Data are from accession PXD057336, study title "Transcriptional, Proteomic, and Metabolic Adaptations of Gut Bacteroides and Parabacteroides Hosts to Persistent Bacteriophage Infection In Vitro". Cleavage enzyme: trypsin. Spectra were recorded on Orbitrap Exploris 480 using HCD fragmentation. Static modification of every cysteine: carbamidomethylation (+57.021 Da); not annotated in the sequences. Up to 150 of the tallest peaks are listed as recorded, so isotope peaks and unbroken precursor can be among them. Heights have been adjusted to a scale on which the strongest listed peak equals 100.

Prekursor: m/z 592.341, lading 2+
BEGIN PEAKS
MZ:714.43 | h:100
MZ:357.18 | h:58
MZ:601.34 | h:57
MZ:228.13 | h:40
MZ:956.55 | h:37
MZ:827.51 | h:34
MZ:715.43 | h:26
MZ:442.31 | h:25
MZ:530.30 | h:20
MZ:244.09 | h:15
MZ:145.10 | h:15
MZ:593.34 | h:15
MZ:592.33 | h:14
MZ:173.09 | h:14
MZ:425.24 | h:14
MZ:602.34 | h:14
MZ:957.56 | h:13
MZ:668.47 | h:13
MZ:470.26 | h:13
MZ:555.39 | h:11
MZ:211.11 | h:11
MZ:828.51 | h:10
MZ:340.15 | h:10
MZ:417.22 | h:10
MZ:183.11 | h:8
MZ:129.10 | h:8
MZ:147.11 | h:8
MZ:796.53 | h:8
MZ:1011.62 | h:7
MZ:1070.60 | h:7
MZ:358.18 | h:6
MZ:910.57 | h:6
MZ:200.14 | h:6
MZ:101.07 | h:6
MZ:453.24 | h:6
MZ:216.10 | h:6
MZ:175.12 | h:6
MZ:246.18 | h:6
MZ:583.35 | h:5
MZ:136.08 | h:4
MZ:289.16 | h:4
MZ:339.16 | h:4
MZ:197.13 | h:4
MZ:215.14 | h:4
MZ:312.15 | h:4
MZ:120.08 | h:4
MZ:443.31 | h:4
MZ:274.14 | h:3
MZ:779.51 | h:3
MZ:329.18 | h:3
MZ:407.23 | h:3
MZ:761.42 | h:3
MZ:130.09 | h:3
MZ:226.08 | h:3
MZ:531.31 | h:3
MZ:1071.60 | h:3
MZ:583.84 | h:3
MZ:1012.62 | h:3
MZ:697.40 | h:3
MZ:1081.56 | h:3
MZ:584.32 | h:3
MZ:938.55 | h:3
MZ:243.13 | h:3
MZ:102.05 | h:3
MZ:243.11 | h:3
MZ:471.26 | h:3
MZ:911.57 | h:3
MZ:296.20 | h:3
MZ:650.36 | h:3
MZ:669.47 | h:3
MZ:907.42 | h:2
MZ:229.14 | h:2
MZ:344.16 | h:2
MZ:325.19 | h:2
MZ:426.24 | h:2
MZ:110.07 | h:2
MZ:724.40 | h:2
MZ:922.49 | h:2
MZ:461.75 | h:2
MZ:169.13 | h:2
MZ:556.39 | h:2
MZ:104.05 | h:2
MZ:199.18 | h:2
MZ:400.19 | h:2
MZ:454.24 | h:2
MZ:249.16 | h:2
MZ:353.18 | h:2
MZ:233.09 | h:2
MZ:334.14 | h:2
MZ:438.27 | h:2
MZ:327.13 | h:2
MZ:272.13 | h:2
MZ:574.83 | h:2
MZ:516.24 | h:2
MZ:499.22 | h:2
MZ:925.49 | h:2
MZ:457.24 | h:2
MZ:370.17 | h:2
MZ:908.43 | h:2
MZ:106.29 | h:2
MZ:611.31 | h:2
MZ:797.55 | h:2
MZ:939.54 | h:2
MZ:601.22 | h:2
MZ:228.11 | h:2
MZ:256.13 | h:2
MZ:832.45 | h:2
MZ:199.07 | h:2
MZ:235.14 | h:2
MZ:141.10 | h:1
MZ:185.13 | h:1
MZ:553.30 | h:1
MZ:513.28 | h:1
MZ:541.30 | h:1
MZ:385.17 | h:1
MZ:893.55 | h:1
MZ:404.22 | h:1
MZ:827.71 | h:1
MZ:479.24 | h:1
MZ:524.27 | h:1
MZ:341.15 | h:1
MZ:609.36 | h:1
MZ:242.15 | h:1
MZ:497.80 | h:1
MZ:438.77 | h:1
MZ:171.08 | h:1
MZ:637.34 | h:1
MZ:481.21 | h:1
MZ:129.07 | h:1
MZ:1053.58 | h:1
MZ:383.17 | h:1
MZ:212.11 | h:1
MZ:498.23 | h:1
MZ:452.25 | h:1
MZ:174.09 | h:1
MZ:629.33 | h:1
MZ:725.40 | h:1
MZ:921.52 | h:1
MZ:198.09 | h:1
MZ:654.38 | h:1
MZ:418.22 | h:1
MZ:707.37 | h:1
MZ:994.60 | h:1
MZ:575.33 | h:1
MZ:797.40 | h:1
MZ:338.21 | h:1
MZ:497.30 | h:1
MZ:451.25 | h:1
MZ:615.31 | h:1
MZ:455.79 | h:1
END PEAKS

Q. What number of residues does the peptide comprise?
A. Residue count: 10.

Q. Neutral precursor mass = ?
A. 1182.667 Da, calculated as (m/z − 1.00728) × 2.

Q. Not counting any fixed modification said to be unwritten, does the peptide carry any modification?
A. None.

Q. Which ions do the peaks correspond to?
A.
y1	175.12
y2	289.16
y3	417.22
y4	530.30
y5	601.34
y6	714.43
y7	827.51
y8	956.55
y9	1070.60
b2	228.13
b3	357.18
b4	470.26
b5	583.35
b6	654.38
y2-NH3	272.13
y3-NH3	400.19
y4-NH3	513.28
y5-NH3	584.32
y6-NH3	697.40
y8-H2O	938.55
b2-NH3	211.11
b3-H2O	339.16
b3-NH3	340.15
b4-H2O	452.25
b4-NH3	453.24
a2	200.14
a3	329.18
internal IA	185.13
internal EI-CO	215.14
internal NE-CO	216.10
internal NE-H2O	226.08
internal LQ	242.15
internal QN	243.11
internal EI	243.13
internal NE	244.09
Q immonium	101.07
E immonium	102.05
b2+i	229.14
b3-NH3+i	341.15
b3+i	358.18
b4-NH3+i	454.24
b4+i	471.26
y5+i	602.34
y6+i	715.43
y7+i	828.51
y8+i	957.56
y9+i	1071.60

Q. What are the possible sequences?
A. LNEIIALQNR
Probability correct: 99%
Apparently also in the isolation window: TATNQLLPVVK, 2+, precursor 592.35. Ions: y1 147.11, b2 173.09, y2 246.18, b3 274.14, y4 442.31, b5 516.24, y5 555.39, b6 629.33, y6 668.47, y7 796.53, y8 910.57, y9 1011.62